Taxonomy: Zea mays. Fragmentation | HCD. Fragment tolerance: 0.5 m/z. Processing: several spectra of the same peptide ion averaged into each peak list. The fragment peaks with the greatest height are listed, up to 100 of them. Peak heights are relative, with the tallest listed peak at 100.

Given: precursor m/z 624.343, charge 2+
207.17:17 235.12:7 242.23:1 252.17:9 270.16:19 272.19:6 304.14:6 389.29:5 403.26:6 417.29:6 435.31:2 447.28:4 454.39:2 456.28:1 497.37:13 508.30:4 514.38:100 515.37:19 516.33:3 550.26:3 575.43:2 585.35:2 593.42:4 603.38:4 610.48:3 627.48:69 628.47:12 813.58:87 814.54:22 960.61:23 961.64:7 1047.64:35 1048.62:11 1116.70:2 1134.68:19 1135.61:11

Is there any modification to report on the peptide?
No modification to report.

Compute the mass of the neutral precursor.
Multiplying (m/z − 1.00728) by 2 gives a neutral mass of 1246.671 Da.

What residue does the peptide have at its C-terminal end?
R (arginine).

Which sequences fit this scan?
LSSFWLPELR
Est. probability: 0.99

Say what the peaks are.
270.16 (b3-H2O) | 435.31 (b4) | 497.37 (y4-NH3) | 514.38 (y4) | 515.37 (y4 iso1) | 593.42 (a5) | 603.38 (b5-H2O) | 610.48 (y5-NH3) | 627.48 (y5) | 628.47 (y5 iso1) | 813.58 (y6) | 814.54 (y6 iso1) | 960.61 (y7) | 961.64 (y7 iso1) | 1047.64 (y8) | 1048.62 (y8 iso1) | 1116.70 (y9-H2O) | 1134.68 (y9) | 1135.61 (y9 iso1)

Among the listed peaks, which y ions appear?
y4, y5, y6, y7, y8 and y9.

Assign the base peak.
It is y4 at m/z 514.38: the last 4 residues (PELR), charge 1+.

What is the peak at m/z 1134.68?
mz=1134.68; ion=y9; description=the last 9 residues (SSFWLPELR), charge 1+

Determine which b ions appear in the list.
b4.